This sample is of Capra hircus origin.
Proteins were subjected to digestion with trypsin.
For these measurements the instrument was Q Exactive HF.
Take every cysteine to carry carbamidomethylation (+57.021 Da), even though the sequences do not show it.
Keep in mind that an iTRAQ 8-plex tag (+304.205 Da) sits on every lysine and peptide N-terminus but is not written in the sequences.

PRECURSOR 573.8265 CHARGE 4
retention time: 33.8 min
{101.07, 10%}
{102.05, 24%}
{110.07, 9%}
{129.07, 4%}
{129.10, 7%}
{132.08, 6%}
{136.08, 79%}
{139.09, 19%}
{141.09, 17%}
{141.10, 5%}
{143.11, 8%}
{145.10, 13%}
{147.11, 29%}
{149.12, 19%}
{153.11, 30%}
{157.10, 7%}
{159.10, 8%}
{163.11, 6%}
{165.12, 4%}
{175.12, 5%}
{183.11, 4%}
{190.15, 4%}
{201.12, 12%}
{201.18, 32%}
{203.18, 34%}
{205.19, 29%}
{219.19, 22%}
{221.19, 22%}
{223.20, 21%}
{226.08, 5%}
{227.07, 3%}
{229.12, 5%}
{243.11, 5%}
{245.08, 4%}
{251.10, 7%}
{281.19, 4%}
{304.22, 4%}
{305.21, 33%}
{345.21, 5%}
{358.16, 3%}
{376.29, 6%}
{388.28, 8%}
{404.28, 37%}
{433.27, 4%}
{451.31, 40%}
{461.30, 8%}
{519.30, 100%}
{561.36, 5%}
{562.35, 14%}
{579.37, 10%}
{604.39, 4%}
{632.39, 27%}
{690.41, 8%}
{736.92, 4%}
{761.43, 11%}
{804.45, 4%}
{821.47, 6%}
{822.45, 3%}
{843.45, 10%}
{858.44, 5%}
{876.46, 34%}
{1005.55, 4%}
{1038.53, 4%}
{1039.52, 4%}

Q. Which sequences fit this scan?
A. VDLEDYKNQQK
Match probability: 99%
Other possibilities: n/a

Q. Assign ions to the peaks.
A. 451.31: y1, 579.37: y2, 821.47: y4, 404.28: b1, 519.30: b2, 632.39: b3, 761.43: b4, 876.46: b5, 1039.52: b6, 562.35: y2-NH3, 690.41: y3-NH3, 804.45: y4-NH3, 858.44: b5-H2O, 376.29: a1, 604.39: a3, 201.12: internal-DL-CO, 227.07: internal-ED-H2O, 229.12: internal-DL, 243.11: internal-NQ, 245.08: internal-ED, 358.16: internal-DLE, 101.07: Q immonium, 102.05: E immonium, 136.08: Y immonium, 305.21: intact tag

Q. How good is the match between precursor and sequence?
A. The theoretical m/z is 573.8295, which gives an error of -5.2 ppm.